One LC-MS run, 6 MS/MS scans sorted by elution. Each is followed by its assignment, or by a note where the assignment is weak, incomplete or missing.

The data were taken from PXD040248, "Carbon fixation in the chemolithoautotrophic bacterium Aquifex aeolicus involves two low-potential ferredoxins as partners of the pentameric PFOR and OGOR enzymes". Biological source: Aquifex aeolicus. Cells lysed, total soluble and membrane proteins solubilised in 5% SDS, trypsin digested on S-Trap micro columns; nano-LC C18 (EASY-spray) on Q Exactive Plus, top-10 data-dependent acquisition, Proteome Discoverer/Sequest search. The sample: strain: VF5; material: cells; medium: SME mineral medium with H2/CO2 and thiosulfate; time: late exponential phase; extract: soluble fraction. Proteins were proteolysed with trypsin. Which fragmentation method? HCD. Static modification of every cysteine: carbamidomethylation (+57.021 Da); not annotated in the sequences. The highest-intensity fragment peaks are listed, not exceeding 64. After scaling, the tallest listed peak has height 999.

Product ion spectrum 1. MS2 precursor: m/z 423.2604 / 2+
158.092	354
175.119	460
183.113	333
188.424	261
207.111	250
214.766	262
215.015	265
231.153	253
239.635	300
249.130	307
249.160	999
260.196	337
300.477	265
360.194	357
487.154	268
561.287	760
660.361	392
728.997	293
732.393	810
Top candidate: no confident match

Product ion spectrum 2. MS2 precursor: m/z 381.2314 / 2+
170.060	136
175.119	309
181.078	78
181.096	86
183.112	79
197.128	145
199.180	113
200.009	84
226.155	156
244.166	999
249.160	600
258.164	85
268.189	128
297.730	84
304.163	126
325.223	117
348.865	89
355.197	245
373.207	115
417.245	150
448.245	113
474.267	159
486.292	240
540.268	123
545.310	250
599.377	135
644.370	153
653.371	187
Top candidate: unidentified

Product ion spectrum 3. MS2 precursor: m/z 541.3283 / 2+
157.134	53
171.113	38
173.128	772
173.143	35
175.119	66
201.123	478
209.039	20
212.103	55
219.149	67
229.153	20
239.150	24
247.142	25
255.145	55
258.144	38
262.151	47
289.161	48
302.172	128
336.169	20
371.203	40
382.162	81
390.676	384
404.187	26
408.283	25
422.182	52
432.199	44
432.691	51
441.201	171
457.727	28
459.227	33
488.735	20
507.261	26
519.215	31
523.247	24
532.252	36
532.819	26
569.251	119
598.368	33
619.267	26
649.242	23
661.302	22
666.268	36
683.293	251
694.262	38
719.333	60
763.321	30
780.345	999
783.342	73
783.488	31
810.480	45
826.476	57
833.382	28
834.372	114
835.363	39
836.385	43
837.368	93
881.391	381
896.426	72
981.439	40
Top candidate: VRDIVGGLPR
Confidence: medium
Ion assignments: 175.119 y1, 598.368 y6, 826.476 y8, 371.203 b3, 810.480 b8, 255.145 y2-NH3, 239.150 b2-NH3
Likely also present: SITPNFCSR (2+), giving 201.123 b2, 262.151 y2, 302.172 b3, 422.182 y3, 569.251 y4, 683.293 y5, 780.345 y6, 881.391 y7

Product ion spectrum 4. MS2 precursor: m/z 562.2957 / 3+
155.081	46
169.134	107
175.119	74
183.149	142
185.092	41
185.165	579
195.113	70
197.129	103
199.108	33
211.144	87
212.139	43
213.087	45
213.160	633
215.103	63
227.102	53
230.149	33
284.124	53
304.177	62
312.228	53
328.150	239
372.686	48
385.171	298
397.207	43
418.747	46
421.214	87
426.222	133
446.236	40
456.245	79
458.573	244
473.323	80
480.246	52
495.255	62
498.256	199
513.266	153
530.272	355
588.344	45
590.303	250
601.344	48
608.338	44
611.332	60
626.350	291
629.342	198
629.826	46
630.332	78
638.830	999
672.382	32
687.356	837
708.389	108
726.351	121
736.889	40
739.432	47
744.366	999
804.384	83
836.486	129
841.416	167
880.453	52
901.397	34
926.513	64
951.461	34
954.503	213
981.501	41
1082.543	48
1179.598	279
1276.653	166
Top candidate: unknown
A peptide near this m/z would explain some peaks: VIVPPPTTYEDAVKR (3+), giving 175.119 y1, 213.160 b2, 312.228 b3, 473.323 y4, 588.344 y5, 880.453 y7, 981.501 y8, 1082.543 y9, 1179.598 y10, 1276.653 y11

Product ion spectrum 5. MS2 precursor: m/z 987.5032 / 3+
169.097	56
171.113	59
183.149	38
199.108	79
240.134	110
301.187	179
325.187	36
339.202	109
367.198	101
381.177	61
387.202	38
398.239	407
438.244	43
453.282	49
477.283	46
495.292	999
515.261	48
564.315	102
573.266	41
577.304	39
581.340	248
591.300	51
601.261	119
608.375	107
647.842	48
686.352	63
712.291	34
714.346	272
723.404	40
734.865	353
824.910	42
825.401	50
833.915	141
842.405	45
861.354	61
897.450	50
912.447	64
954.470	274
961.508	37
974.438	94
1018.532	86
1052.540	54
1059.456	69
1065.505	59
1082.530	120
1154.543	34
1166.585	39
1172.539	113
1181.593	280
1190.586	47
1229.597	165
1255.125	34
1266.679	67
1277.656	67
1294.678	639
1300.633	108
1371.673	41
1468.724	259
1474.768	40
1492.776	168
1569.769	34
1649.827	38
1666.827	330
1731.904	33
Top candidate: no reliable match

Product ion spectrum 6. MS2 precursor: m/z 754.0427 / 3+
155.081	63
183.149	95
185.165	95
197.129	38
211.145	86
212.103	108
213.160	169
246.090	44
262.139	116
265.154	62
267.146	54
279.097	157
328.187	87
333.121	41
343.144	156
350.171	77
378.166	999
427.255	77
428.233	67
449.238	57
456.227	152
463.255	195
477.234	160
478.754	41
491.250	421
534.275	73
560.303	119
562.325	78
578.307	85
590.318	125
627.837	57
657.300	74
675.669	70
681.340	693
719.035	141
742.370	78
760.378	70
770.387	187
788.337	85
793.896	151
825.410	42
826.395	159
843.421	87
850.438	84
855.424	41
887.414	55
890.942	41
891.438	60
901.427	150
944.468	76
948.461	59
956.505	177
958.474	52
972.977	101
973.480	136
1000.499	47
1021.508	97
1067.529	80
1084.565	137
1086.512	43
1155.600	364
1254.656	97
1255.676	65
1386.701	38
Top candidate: none found